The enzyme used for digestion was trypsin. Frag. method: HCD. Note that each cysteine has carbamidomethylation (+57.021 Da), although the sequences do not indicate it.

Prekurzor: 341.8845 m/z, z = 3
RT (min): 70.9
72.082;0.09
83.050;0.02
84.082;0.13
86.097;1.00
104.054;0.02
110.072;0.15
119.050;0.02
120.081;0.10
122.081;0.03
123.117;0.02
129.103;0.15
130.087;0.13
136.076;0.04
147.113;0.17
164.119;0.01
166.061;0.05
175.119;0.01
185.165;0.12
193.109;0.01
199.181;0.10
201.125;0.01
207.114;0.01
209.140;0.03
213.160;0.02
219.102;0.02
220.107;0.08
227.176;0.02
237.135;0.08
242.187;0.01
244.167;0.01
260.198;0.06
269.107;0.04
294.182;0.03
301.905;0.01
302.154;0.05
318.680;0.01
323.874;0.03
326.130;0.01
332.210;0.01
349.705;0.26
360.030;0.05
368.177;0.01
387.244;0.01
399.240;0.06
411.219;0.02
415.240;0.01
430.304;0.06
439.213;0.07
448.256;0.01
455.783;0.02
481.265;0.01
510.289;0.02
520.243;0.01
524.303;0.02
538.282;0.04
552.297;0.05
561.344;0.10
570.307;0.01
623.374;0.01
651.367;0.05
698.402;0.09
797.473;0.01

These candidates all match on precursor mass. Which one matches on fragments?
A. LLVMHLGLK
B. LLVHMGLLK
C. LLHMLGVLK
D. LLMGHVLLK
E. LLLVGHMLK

Select B (LLVHMGLLK). The number of matched b and y ions is 9 for A, 11 for B, 6 for C, 9 for D and 6 for E.

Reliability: 0.99
Fragment assignments: 147.11 y(1)+; 260.20 y(2)+; 430.30 y(4)+; 561.34 y(5)+; 698.40 y(6)+; 349.71 y(6)++; 797.47 y(7)+; 399.24 y(7)++; 455.78 y(8)++; 227.18 b(2)+; 651.37 b(6)+; 129.10 y(1)-H2O+; 130.09 y(1)-NH3+; 242.19 y(2)-H2O+; 199.18 a(2)+; 623.37 a(6)+; 185.17 internal LV-CO; 209.14 internal VH-CO; 213.16 internal LV; 237.14 internal VH; 269.11 internal HM; 302.15 internal MGL; 326.13 internal HMG; 368.18 internal VHM; 415.24 internal MGLL; 439.21 internal HMGL; 72.08 imm V; 84.08 imm K-NH3; 86.10 imm L/I; 104.05 imm M; 110.07 imm H